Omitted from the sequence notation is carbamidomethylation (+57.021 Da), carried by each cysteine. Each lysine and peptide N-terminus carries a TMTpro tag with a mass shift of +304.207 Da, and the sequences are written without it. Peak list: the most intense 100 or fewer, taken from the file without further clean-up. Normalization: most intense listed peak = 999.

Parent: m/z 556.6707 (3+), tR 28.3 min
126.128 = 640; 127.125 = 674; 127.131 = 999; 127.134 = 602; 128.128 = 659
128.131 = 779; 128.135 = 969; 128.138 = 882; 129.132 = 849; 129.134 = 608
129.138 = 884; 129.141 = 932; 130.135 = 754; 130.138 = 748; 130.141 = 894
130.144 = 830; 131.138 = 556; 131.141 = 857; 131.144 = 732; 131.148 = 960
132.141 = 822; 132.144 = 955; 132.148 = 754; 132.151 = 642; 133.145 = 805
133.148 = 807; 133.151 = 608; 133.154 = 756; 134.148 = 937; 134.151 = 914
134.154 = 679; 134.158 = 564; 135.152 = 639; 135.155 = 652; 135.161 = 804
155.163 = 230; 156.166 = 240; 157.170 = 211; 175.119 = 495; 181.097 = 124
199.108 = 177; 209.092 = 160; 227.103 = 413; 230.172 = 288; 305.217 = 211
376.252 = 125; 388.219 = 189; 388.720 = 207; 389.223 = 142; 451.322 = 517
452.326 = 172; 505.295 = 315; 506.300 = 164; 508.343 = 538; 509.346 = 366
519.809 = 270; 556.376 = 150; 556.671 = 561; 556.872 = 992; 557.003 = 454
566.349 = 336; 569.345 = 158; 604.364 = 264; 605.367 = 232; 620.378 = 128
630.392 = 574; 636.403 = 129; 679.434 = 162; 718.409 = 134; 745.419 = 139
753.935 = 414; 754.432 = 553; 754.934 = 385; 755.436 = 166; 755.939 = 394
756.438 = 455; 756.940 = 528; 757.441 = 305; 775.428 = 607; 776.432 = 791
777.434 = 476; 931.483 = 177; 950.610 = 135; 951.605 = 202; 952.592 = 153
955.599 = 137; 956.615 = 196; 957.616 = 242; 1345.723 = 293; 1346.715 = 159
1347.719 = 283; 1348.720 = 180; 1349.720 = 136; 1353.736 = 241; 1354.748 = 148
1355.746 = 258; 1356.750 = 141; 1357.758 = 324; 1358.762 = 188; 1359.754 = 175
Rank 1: KGEDVLGSVR
Estimated confidence: 0.90
Molecular formula: C60[13C]14H128N16[15N]4O22
Calculated monoisotopic mass: 1666.9863 Da
Error: +2.4 ppm
Bonds covered: 5 of 9
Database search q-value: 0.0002
Organism: Homo sapiens
Neutral mass: 1666.990 Da
Residues whose order the peaks leave open: G2-E3, L6-V9
Identified fragments: 175.119 y1, 630.392 y6, 745.419 y7, 931.483 y9, 519.809 b4++, 569.345 b5++, 556.671 precursor+++, 305.217 whole tag, 126.128 tag reporter, 127.125 tag reporter, 127.131 tag reporter, 127.134 tag reporter, 128.128 tag reporter, 128.131 tag reporter, 128.135 tag reporter, 128.138 tag reporter, 129.132 tag reporter, 129.134 tag reporter, 129.138 tag reporter, 129.141 tag reporter, 130.135 tag reporter, 130.138 tag reporter, 130.141 tag reporter, 130.144 tag reporter, 131.138 tag reporter, 131.141 tag reporter, 131.144 tag reporter, 131.148 tag reporter, 132.141 tag reporter, 132.144 tag reporter, 132.148 tag reporter, 132.151 tag reporter, 133.145 tag reporter, 133.148 tag reporter, 133.151 tag reporter, 133.154 tag reporter, 134.148 tag reporter, 134.151 tag reporter, 134.154 tag reporter, 134.158 tag reporter, 135.152 tag reporter, 135.155 tag reporter, 135.161 tag reporter, 557.003 precursor+++ isotope

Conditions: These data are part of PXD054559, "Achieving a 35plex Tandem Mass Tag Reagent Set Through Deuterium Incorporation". Organism of origin: Homo sapiens. Sample details: material: cells. Digested with trypsin. Spectra were acquired by HCD fragmentation.